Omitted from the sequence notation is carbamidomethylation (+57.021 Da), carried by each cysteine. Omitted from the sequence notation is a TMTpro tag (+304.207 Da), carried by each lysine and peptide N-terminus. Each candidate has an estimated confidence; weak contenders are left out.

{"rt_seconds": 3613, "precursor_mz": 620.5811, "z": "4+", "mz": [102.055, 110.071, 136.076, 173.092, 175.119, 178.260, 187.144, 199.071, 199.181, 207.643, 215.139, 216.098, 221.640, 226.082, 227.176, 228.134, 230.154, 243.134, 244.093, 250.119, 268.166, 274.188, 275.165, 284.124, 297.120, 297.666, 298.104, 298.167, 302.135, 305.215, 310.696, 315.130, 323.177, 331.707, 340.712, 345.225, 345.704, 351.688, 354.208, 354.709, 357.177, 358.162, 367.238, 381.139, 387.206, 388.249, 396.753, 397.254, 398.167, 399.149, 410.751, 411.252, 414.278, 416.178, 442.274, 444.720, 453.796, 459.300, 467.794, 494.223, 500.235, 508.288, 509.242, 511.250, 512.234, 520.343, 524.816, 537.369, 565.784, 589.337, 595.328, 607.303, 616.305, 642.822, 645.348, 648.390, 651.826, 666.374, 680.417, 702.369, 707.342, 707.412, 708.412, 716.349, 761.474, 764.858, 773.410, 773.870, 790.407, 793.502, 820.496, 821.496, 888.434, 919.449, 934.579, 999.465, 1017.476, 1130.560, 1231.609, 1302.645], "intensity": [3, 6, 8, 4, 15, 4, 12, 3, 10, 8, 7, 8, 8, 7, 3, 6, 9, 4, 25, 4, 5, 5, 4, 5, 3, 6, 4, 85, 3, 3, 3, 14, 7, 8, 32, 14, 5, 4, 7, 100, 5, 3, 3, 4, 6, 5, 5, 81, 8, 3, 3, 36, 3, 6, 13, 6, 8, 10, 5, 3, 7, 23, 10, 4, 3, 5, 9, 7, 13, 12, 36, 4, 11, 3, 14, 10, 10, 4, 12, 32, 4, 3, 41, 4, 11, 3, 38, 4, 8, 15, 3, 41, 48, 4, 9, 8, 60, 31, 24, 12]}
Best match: HH(+15.99)LIINEATLEDAGHYAVR
Probability correct: 0.90
Mods: oxidation on H2; Formula: C103[13C]7H172N30[15N]2O33; Monoisotopic mass: 2478.2940 Da; Matched intensity: 77%; Protein match: Myosin-binding protein C, cardiac-type (Mybpc3, O70468); Residues whose order the peaks leave open: none
Annotation:
ion	m/z
imm E	102.06
imm H	110.07
imm Y	136.08
AT internal	173.09
y1	175.12
TL-CO internal	187.14
LI-CO internal	199.18
TL internal	215.14
NE-CO internal	216.10
b1++	221.64
NE-H2O internal	226.08
LI internal	227.18
IN internal	228.13
LE internal	243.13
NE internal	244.09
y2	274.19
EAT-H2O internal	284.12
NEA-H2O internal	297.12
b2++	298.17
EAT internal	302.14
tag ion	305.22
NEA internal	315.13
y5++	323.18
y3	345.23
b3-H2O++	345.70
y6++	351.69
b3++	354.71
INE internal	357.18
LED internal	358.16
y7++	387.21
b4++	411.25
a1	414.28
NEAT internal	416.18
b1	442.27
y8++	444.72
b5++	467.79
y9-H2O++	500.24
y4	508.29
y9++	509.24
b6++	524.82
y10++	565.78
b7++	589.34
b2	595.33
y11-H2O++	607.30
y11++	616.31
y12-H2O++	642.82
y5	645.35
y12++	651.83
b9-H2O++	666.37
a3	680.42
y6	702.37
y13-H2O++	707.34
b3	708.41
y13++	716.35
y14-NH3++	764.86
y7	773.41
a4	793.50
b4	821.50
y8	888.43
b5	934.58
y9-H2O	999.47
y9	1017.48
y10	1130.56
y11	1231.61
y12	1302.65

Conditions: Sample source (organism): Mus musculus. Recorded for this sample: material: heart. The proteins had been digested by trypsin. Fragment spectra were generated by HCD and measured on Orbitrap Fusion Lumos.